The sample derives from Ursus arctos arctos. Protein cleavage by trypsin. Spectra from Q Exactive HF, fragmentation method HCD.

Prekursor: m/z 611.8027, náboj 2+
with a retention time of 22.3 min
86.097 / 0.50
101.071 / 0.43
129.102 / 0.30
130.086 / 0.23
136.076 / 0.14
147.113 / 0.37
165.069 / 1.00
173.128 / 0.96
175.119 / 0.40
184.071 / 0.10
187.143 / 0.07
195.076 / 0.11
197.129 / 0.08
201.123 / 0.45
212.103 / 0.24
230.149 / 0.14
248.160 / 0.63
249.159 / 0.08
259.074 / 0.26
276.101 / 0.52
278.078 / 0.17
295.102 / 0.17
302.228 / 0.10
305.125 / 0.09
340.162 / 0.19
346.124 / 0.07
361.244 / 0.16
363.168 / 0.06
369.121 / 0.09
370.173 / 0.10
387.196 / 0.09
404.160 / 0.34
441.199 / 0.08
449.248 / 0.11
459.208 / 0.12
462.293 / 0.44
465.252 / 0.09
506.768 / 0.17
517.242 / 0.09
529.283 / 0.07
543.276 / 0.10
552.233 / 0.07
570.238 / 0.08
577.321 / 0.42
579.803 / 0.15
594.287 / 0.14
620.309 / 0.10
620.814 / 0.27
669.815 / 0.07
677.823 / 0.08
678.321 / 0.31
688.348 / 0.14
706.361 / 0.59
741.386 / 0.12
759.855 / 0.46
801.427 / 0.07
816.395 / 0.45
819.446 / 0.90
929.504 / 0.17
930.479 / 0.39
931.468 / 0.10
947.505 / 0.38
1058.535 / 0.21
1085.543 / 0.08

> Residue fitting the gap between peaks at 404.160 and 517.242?
The distance between the peaks is 113.082, which fits the residue mass of leucine or isoleucine (L/I), 113.084.

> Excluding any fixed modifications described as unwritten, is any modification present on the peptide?
Yes. Reportable: oxidation on M1.

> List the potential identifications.
M[Oxidation]QQLEDTLTK (99%)

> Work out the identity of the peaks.
819.45 -> y7, 248.16 -> y2, 706.36 -> y6, 276.10 -> b2, 86.10 -> L/I immonium, 462.29 -> y4, 101.07 -> Q immonium, 577.32 -> y5, 930.48 -> y8-NH3, 947.51 -> y8, 147.11 -> y1, 404.16 -> b3, 129.10 -> y1-H2O, 259.07 -> b2-NH3, 212.10 -> b2-CH4SO, 130.09 -> y1-NH3, 1058.54 -> y9-NH3, 340.16 -> b3-CH4SO, 361.24 -> y3, 579.80 -> precursor-CH4SO(2+), 230.15 -> y2-H2O, 688.35 -> y6-H2O, 459.21 -> internal LEDT, 517.24 -> b4, 465.25 -> y8-H2O(2+), 801.43 -> y7-H2O, 529.28 -> y9-H2O(2+), 346.12 -> internal EDT

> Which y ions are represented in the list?
y1, y2, y3, y4, y5, y6, y7 and y8.

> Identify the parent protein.
Serpin family A member 1 (SERPINA1, A0A452RLL8, Ursus americanus), residues 287 to 296; it is shared, with other genes numbering 2.

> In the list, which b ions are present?
b2, b3 and b4.

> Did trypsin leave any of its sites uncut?
No missed cleavages.